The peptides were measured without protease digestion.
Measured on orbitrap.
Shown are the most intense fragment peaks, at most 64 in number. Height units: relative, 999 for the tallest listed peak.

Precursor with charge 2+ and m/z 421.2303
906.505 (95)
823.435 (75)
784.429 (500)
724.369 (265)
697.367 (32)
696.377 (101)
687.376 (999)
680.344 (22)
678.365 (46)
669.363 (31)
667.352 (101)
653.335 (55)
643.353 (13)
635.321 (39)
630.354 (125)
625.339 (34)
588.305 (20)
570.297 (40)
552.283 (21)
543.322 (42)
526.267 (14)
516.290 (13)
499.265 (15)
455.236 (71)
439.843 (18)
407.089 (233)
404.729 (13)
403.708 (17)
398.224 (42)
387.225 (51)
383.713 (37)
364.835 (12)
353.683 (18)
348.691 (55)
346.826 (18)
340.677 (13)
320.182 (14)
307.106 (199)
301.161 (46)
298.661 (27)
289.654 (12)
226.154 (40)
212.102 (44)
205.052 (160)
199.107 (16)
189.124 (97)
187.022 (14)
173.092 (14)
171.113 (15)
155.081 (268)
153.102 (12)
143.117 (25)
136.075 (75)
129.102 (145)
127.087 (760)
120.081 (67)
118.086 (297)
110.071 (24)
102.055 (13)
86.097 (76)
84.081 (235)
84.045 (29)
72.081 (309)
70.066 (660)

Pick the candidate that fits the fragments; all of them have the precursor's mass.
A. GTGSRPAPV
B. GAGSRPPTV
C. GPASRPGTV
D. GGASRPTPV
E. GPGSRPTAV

Option E, GPGSRPTAV.

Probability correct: 0.99
What each peak is:
- imm P, 70.066
- imm V, 72.081
- y(1), 118.086
- a(2), 127.087
- b(2), 155.081
- y(2)-18, 171.113
- int TA, 173.092
- y(2), 189.124
- int PT, 199.107
- b(3), 212.102
- int GSR, 301.161
- b(8)-18^2, 353.683
- y(8)-18^2, 383.713
- y(4), 387.225
- b(5), 455.236
- y(5), 543.322
- b(6), 552.283
- a(7), 625.339
- y(6), 630.354
- b(7)-18, 635.321
- b(7), 653.335
- y(7)-18, 669.363
- y(7), 687.376
- a(8), 696.377
- b(8), 724.369
- y(8), 784.429